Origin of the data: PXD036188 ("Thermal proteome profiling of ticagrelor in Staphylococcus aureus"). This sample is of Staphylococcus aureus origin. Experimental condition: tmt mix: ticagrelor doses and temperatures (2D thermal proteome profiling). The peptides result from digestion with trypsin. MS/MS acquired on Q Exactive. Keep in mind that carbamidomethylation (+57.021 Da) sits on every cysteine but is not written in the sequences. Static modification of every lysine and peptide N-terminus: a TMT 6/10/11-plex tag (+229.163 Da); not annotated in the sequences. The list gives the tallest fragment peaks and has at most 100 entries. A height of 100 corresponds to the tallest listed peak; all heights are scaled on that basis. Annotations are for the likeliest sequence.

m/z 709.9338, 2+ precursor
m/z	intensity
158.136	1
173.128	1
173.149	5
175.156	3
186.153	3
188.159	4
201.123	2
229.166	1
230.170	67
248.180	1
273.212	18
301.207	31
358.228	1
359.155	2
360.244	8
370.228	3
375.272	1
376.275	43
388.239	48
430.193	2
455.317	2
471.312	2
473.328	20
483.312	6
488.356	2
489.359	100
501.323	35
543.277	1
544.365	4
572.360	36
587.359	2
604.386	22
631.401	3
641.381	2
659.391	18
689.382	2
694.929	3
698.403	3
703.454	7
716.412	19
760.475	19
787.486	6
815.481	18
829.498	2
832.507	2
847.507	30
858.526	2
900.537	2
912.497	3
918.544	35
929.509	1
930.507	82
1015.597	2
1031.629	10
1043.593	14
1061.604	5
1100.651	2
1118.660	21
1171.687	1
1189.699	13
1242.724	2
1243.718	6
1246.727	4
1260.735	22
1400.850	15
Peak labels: 376.275 (y1), 489.359 (y2), 604.386 (y3), 703.454 (y4), 760.475 (y5), 847.507 (y6), 918.544 (y7), 1031.629 (y8), 1118.660 (y9), 301.207 (b1), 388.239 (b2), 501.323 (b3), 572.360 (b4), 659.391 (b5), 716.412 (b6), 815.481 (b7), 930.507 (b8), 1043.593 (b9), 587.359 (y3-17), 829.498 (y6-18), 900.537 (y7-18), 1100.651 (y9-18), 370.228 (b2-18), 483.312 (b3-18), 641.381 (b5-18), 698.403 (b6-18), 912.497 (b8-18), 273.212 (a1), 360.244 (a2), 473.328 (a3), 544.365 (a4), 631.401 (a5), 787.486 (a7), 1015.597 (a9), 173.128 (SI-28 internal), 201.123 (SI internal), 359.155 (SGVD internal), 230.170 (cleaved tag)
Likeliest peptide: ASIASGVDIK
Match confidence: secure
Mods: only the fixed ones; Precursor error: -1.1 ppm; Share of listed intensity explained: 88%; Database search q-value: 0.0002; From protein: Cell division protein FtsA (ftsA, P63764); Protein positions: 63-72; Protein's organism: Staphylococcus aureus; Precursor neutral mass: 1417.853 Da; Order taken from the database: none